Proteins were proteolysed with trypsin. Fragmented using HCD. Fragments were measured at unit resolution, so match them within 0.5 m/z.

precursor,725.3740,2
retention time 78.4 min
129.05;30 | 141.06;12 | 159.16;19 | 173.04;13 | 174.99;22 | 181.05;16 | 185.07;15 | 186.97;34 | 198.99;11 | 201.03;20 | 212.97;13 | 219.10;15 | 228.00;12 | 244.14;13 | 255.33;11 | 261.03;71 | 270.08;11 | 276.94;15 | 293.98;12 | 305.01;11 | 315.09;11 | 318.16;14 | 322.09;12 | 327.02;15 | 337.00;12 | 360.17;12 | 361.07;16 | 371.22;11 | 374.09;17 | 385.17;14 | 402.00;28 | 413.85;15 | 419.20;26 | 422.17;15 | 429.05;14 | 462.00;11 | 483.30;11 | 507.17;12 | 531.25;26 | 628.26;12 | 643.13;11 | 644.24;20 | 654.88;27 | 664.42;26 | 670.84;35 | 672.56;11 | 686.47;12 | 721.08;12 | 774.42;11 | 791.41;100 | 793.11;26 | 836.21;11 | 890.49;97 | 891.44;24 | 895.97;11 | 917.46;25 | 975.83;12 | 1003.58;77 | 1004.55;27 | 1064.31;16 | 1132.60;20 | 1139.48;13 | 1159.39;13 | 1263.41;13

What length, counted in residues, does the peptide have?
A total of 12 residues.

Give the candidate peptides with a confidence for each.
GEMEIVFLENLR (confidence 0.99)

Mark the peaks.
y1 = 174.99, b2 = 186.97, y2-H2O = 270.08, b3 = 318.16, y3-NH3 = 385.17, a4 = 419.20, b4-H2O = 429.05, y4 = 531.25, y5 = 644.24, y6-NH3 = 774.42, y6 = 791.41, y7 = 890.49, y7 M+1 = 891.44, y8 = 1003.58, y8 M+1 = 1004.55, y9 = 1132.60

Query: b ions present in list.
b2 and b3.

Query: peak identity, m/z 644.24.
m/z 644.24 is due to y5, that is, the last 5 residues (LENLR), charge 1+.